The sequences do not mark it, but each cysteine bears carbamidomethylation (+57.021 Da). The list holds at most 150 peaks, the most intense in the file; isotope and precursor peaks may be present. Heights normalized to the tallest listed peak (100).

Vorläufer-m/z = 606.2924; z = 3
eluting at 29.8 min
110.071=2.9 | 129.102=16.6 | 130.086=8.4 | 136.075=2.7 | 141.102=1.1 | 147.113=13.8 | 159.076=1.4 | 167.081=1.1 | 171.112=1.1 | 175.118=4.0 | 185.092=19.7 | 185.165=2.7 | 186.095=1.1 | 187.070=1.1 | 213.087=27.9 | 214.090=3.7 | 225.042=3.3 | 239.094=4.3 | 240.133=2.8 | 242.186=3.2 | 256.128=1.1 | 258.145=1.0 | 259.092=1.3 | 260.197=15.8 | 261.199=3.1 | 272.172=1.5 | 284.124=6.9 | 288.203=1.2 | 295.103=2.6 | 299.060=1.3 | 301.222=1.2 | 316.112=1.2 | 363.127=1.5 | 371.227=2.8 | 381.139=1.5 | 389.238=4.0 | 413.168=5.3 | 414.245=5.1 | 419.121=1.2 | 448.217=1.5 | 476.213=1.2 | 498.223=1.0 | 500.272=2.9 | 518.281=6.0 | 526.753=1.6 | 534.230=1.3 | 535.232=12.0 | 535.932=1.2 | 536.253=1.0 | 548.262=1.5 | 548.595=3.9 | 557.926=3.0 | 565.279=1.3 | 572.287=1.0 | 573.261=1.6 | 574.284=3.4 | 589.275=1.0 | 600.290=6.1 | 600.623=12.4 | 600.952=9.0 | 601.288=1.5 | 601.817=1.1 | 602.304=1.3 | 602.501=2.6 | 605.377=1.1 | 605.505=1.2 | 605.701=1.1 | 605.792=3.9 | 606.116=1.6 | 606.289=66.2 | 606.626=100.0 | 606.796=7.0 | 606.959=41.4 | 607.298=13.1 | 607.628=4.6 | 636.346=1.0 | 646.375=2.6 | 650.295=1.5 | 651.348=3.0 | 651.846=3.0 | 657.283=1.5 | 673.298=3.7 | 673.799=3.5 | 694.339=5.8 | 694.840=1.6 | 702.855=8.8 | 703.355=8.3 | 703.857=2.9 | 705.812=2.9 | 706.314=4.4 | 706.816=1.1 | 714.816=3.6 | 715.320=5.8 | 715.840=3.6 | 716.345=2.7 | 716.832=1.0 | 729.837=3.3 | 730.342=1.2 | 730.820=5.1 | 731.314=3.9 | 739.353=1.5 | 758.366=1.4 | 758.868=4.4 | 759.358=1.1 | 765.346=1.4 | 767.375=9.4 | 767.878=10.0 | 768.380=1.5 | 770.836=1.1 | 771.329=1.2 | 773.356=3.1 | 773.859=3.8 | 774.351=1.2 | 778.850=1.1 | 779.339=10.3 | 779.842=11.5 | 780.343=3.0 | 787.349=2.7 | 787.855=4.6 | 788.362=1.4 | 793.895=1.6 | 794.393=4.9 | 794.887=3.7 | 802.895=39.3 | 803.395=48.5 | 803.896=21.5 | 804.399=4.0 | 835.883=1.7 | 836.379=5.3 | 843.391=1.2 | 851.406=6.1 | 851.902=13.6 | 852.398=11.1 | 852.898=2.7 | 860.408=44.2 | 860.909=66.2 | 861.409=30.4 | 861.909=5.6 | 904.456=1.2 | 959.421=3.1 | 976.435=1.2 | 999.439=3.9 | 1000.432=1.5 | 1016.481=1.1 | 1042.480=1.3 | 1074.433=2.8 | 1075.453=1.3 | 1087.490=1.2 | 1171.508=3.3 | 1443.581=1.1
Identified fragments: 147.113 = y1 +K, 260.197 = y2 +L, 389.238 = y3 +E, 518.281 = y4 +E, 646.375 = y5 +K, 904.456 = y7 +EE, 702.855 = y11++, 767.375 = y12++ +E, 802.895 = y13++ +A, 860.408 = y14++ +D, 213.087 = b2 +PD, 284.124 = b3 +A, 413.168 = b4 +E, 650.295 = b11++, 714.816 = b12++ +E, 779.339 = b13++ +E, 835.883 = b14++ +L, 129.102 = y1-H2O, 130.086 = y1-NH3, 242.186 = y2-H2O, 371.227 = y3-H2O, 500.272 = y4-H2O, 694.339 = y11-NH3++, 758.366 = y12-H2O++, 758.868 = y12-NH3++, 793.895 = y13-H2O++, 794.393 = y13-NH3++, 851.406 = y14-H2O++, 851.902 = y14-NH3++, 705.812 = b12-H2O++, 706.314 = b12-NH3++, 770.836 = b13-NH3++, 185.092 = a2, 256.128 = a3, 600.290 = p-H2O+++, 600.623 = p-NH3+++, 606.289 = p+++, 159.076 = int DA-CO, 187.070 = int DA, 240.133 = int EK-H2O, 258.145 = int EK, 259.092 = int EE, 316.112 = int DAE, 186.095 = a2 isotope, 214.090 = b2 isotope, 261.199 = y2 isotope, 600.952 = p-NH3+++ isotope, 601.288 = p-NH3+++ 2nd isotope, 606.626 = p+++ isotope, 606.959 = p+++ 2nd isotope, 607.298 = p+++ 3rd isotope, 694.840 = y11-NH3++ isotope, 703.355 = y11++ isotope, 703.857 = y11++ 2nd isotope, 706.816 = b12-NH3++ isotope, 715.320 = b12++ isotope, 767.878 = y12++ isotope, 768.380 = y12++ 2nd isotope, 779.842 = b13++ isotope, 780.343 = b13++ 2nd isotope, 803.395 = y13++ isotope, 803.896 = y13++ 2nd isotope, 804.399 = y13++ 3rd isotope, 852.398 = y14-NH3++ isotope, 852.898 = y14-NH3++ 2nd isotope, 860.909 = y14++ isotope, 861.409 = y14++ 2nd isotope, 861.909 = y14++ 3rd isotope
Ranking:
- PDAERQTDEEKEELK: high, 99%
Modifications: none
Calculated monoisotopic mass: 1815.8487 Da
Precursor mass error: +3.7 ppm
Protein: Adipocyte enhancer-binding protein 1 (AEBP1, Q8IUX7)
Position in protein: 326-340
Taxon: Homo sapiens
Measured neutral mass: 1815.855 Da
Order not shown by the fragments: R5-D8

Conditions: The sample under study is from Homo sapiens. Protease for the digest: trypsin. Tandem mass spectra were obtained by HCD.